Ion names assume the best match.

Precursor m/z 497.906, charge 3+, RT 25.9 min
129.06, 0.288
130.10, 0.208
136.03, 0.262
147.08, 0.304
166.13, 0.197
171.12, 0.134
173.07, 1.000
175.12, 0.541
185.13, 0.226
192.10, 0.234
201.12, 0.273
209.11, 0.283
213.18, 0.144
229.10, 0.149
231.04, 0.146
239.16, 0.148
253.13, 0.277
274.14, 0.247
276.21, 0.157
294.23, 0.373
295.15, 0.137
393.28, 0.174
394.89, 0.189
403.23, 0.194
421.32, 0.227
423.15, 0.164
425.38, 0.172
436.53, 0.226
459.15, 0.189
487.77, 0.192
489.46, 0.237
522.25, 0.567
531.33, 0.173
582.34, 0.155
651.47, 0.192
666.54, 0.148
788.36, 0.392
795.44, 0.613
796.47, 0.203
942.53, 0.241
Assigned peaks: 129.06 -> y1-H2O, 147.08 -> y1, 213.18 -> y3(2+), 294.23 -> y2, 394.89 -> y6(2+), 423.15 -> y7(2+), 522.25 -> y4, 788.36 -> y6, 942.53 -> y8
Peptide: VPDHTPGEHPMFK
Reliability: 98%
Other contenders: none close
Modifications: none
Molecular formula: C67H98N18O19S
Calculated monoisotopic mass: 1490.6976 Da
Matched intensity: 26%
Backbone bonds with an ion: 7 of 12
From protein: Ribonuclease E (rne, A0R152)
Organism: Mycolicibacterium smegmatis
Precursor neutral mass: 1490.696 Da
Order not fixed by the main ion series: V1-T5, E8-H9

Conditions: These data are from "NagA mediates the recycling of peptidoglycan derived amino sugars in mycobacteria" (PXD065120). The biological material was derived from Mycolicibacterium smegmatis. The sample: material: whole cells; medium: Middlebrook 7H9; time: mid-exponential phase (OD600 0.8); genotype: wild type. Enzymatic digestion was performed using trypsin. Mass spectrometer: Orbitrap Fusion. Fragments were measured at unit resolution, so match them within 0.5 m/z.